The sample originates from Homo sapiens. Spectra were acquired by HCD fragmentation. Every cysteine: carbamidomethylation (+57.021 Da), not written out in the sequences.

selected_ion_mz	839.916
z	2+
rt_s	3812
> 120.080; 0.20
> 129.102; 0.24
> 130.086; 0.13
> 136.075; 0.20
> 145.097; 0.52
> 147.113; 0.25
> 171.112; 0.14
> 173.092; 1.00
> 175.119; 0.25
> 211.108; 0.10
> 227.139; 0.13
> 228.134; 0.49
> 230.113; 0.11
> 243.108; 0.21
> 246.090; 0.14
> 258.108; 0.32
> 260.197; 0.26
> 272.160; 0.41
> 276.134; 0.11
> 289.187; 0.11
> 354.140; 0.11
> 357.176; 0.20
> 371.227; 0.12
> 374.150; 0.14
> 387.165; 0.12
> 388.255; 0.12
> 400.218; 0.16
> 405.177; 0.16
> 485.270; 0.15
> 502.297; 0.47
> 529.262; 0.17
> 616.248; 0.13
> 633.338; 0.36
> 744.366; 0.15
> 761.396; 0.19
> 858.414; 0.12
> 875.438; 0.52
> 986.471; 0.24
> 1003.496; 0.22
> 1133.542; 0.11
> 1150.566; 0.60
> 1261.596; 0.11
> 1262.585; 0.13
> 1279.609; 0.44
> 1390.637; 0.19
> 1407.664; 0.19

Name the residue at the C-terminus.
Lysine, i.e. K.

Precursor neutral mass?
Applying (m/z − 1.00728) × 2 yields 1677.817 Da.

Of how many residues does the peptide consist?
14 residues in total.

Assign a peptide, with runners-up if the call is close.
TAVQEFQNQMNQLK (very strong, 99%)

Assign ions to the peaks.
y1 147.113 | y2 260.197 | y3 388.255 | y4 502.297 | y5 633.338 | y6 761.396 | y7 875.438 | y8 1003.496 | y9 1150.566 | y10 1279.609 | y11 1407.664 | b2 173.092 | b3 272.160 | b4 400.218 | b5 529.262 | y1-H2O 129.102 | y1-NH3 130.086 | y3-NH3 371.227 | y4-NH3 485.270 | y6-NH3 744.366 | y7-NH3 858.414 | y8-NH3 986.471 | y9-NH3 1133.542 | y10-H2O 1261.596 | y10-NH3 1262.585 | y11-NH3 1390.637 | a2 145.097 | internal-AV 171.112 | internal-VQ 228.134 | internal-QE-CO 230.113 | internal-QN 243.108 | internal-MN 246.090 | internal-QE 258.108 | internal-FQ 276.134 | internal-VQE 357.176 | internal-NQM 374.150 | internal-QEF-H2O 387.165 | internal-QEF 405.177 | Imm-F 120.080